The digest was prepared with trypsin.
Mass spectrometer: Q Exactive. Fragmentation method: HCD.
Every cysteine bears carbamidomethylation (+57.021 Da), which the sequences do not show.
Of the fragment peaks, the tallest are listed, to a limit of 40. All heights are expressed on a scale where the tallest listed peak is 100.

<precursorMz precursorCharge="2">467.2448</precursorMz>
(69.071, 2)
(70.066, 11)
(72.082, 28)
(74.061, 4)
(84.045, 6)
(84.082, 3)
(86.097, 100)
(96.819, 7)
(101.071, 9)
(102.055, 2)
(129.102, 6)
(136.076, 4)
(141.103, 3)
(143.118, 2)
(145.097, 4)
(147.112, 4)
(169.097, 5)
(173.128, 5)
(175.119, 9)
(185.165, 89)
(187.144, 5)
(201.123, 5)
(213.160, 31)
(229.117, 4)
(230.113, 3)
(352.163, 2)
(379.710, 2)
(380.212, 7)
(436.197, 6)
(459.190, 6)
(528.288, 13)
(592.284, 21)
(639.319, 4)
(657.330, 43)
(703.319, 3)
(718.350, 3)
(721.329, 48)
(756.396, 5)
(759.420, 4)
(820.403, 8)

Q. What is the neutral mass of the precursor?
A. With 1.00728 as the proton mass, (m/z − 1.00728) × 2 = 932.475 Da.

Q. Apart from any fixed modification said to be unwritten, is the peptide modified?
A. Yes. Reportable: oxidation on M7.

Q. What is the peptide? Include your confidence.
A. IVEGVNM(ox)R [0.99]

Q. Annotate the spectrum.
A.
72.082  Imm-V
84.045  Imm-E-H2O
86.097  Imm-L/I
102.055  Imm-E
175.119  y1
185.165  a2
201.123  VE-CO internal
213.160  b2
229.117  VE internal
352.163  y6-H2O++
436.197  y3
528.288  y5-CH4SO
592.284  y5
657.330  y6-CH4SO
703.319  y6-H2O
721.329  y6
756.396  y7-CH4SO
820.403  y7

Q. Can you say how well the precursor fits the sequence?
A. Computed m/z 467.2448, giving +0.1 ppm error.

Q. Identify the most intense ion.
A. The signal at m/z 86.097 is annotated Imm-L/I: the immonium ion of leucine or isoleucine.

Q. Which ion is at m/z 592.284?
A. The ion observed at m/z 592.284 is y5. It represents the last 5 residues (GVNMR), charge 1+.